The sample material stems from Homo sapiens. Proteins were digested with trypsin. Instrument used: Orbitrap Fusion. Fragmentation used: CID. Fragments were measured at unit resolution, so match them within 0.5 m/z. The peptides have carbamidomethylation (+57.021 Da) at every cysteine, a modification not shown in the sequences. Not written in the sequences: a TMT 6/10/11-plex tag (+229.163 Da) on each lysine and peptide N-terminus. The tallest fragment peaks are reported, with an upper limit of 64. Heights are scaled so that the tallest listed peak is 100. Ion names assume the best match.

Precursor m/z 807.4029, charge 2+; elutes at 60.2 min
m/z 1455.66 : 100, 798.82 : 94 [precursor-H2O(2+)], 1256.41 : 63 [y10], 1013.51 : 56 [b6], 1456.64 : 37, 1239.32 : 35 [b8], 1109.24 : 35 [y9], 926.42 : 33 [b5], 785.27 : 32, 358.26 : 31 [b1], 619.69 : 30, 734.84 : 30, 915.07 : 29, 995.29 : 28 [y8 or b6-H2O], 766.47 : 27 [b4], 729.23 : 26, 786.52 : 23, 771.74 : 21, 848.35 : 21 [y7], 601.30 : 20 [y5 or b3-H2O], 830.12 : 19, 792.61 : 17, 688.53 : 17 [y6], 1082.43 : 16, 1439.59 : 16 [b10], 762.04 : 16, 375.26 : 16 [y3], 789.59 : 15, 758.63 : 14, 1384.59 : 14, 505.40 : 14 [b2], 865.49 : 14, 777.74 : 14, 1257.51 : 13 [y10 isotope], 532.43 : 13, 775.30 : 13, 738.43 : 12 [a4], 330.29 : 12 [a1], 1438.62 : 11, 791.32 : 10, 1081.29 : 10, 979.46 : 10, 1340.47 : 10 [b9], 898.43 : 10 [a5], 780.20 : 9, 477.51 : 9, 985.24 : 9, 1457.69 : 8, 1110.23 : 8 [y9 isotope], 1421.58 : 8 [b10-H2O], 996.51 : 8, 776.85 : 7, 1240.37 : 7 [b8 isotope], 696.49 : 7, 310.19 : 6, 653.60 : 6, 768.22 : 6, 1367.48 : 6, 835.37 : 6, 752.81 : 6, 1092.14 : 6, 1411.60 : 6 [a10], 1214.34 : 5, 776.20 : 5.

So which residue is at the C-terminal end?
Arginine (R)

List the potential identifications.
QFNFCSPETVR
ID confidence: very strong

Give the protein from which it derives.
Pancreatic triacylglycerol lipase (PNLIP, P16233), residues 445 to 455.